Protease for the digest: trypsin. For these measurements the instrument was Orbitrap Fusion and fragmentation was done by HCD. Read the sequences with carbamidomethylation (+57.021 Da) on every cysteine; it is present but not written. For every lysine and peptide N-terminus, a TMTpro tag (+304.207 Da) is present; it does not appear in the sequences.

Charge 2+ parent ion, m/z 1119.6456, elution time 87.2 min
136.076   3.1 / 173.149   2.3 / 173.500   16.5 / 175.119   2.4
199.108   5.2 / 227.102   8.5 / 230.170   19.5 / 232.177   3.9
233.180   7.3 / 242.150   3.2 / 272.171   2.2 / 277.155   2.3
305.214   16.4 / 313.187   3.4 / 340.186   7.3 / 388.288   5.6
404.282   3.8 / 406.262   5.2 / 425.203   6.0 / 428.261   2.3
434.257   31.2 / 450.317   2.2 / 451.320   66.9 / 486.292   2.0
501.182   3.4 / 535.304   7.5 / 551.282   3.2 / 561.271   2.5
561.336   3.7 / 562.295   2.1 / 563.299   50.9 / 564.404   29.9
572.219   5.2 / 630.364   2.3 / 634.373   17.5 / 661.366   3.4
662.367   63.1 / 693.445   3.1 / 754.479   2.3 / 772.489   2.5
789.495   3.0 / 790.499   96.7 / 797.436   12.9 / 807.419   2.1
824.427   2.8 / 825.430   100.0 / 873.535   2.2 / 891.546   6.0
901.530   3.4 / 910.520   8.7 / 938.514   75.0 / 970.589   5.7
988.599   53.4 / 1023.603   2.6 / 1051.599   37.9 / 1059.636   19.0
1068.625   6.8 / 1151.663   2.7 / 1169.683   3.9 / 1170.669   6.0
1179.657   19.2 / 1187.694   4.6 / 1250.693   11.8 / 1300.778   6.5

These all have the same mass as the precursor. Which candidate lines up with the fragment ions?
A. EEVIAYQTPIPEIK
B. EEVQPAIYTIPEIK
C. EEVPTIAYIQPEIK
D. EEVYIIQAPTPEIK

Answer: D
For the b and y ions, the match counts are 7 for A, 7 for B, 7 for C and 17 for D.

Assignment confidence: very high
Fragment annotation: 136.076 imm(Y), 199.108 int. PT, 227.102 int. PE, 242.150 int. IQ, 277.155 int. YI, 305.214 cleaved tag, 313.187 int. IQA, 340.186 int. PEI, 406.262 a1, 425.203 int. PTPE, 434.257 b1, 451.320 y1, 535.304 a2, 563.299 b2, 564.404 y2, 634.373 a3, 662.367 b3, 693.445 y3, 772.489 y4-H2O, 790.499 y4, 797.436 a4, 807.419 b4-H2O, 825.430 b4, 873.535 y5-H2O, 891.546 y5, 910.520 a5, 938.514 b5, 970.589 y6-H2O, 988.599 y6, 1023.603 a6, 1051.599 b6, 1059.636 y7, 1151.663 a7, 1169.683 y8-H2O, 1170.669 y8-NH3, 1179.657 b7, 1187.694 y8, 1250.693 b8, 1300.778 y9